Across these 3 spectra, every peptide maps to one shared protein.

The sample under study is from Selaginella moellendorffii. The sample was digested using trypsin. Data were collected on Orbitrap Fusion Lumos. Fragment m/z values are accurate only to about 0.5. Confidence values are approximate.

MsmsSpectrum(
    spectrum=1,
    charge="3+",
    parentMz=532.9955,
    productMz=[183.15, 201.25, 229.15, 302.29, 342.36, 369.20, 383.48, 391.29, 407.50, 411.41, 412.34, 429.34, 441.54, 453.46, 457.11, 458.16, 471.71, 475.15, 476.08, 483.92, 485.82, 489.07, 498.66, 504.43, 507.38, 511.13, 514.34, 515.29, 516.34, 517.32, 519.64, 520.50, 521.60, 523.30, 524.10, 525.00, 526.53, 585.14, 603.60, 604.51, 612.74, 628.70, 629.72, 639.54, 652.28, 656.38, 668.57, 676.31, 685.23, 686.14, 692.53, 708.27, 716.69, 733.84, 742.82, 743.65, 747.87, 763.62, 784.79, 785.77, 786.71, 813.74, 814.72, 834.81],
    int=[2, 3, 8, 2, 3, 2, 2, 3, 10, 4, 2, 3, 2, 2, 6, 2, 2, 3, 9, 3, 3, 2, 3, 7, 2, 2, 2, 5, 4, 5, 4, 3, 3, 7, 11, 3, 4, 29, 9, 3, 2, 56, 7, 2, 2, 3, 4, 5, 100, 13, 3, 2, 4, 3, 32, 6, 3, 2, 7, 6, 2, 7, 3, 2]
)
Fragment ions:
m/z 391.29: y3
m/z 504.43: y4
m/z 603.60: y5
m/z 716.69: y6
m/z 813.74: y7
m/z 407.50: y7^2
m/z 585.14: y10^2
m/z 628.70: y11^2
m/z 685.23: y12^2
m/z 742.82: y13^2
m/z 229.15: b2
m/z 342.36: b3
m/z 429.34: b4
m/z 411.41: b4-H2O
m/z 639.54: b6-NH3
m/z 201.25: a2
m/z 604.51: y5 isotope
m/z 814.72: y7 isotope
Potential peptides: {"LDLSLNKPIVIFPK": "firm, 99%"}

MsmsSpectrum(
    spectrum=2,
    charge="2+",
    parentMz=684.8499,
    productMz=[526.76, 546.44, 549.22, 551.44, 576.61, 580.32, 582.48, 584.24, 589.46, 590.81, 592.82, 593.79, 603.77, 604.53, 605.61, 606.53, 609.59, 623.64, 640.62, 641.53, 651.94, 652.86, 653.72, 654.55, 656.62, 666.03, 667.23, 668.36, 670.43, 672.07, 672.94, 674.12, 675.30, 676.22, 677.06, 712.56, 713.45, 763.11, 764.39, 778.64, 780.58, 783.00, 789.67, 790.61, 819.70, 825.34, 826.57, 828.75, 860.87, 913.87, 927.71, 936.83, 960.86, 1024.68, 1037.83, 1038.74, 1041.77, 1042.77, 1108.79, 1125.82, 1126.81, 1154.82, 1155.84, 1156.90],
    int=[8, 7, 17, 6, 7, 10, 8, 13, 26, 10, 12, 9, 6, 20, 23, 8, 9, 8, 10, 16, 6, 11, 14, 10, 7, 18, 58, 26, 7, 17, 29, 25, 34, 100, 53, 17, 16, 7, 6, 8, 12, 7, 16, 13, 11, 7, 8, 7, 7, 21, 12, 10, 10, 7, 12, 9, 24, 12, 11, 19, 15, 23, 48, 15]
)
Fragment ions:
m/z 589.46: y5
m/z 789.67: y7
m/z 1037.83: y9
m/z 641.53: y11^2
m/z 580.32: b5
m/z 780.58: b7
m/z 1024.68: b9
m/z 1125.82: b10
m/z 676.22: precursor-H2O^2
m/z 1038.74: y9 isotope
m/z 1126.81: b10 isotope
Potential peptides: {"SPFTM(+15.99)ISPFTPK": "firm, 99%"}

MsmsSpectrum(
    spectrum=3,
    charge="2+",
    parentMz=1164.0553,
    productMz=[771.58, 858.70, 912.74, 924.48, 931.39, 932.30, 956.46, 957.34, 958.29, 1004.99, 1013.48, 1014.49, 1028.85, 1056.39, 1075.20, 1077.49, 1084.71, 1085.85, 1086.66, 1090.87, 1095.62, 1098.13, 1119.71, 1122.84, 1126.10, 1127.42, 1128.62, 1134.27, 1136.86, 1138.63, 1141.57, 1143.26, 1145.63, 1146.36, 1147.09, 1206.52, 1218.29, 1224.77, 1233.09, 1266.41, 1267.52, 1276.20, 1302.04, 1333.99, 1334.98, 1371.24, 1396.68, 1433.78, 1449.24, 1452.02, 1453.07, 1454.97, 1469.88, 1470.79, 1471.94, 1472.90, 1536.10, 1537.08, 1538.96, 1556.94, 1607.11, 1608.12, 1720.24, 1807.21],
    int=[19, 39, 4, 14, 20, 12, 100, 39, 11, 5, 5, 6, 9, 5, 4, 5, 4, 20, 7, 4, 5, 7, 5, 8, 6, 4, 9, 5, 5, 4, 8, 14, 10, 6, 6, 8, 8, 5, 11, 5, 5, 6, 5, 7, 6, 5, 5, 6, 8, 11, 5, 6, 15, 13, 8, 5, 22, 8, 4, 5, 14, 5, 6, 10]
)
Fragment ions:
m/z 771.58: y7
m/z 858.70: y8
m/z 1028.85: y10
m/z 1085.85: y11
m/z 1233.09: y12
m/z 1333.99: y13
m/z 1536.10: y15
m/z 1607.11: y16
m/z 1720.24: y17
m/z 1807.21: y18
m/z 1095.62: b12
m/z 1469.88: b16
m/z 1556.94: b17
m/z 1224.77: b13-H2O
m/z 1452.02: b16-H2O
m/z 1538.96: b17-H2O
m/z 1086.66: y11 isotope
m/z 1334.98: y13 isotope
m/z 1453.07: b16-H2O isotope
m/z 1470.79: b16 isotope
m/z 1537.08: y15 isotope
m/z 1608.12: y16 isotope
Potential peptides: {"SSGM(+15.99)AASLASDTFGAVSPLADLDK": "firm, 99%"}

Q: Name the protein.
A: Peroxin/Ferlin domain-containing protein (SELMODRAFT_447723, D8T1T1).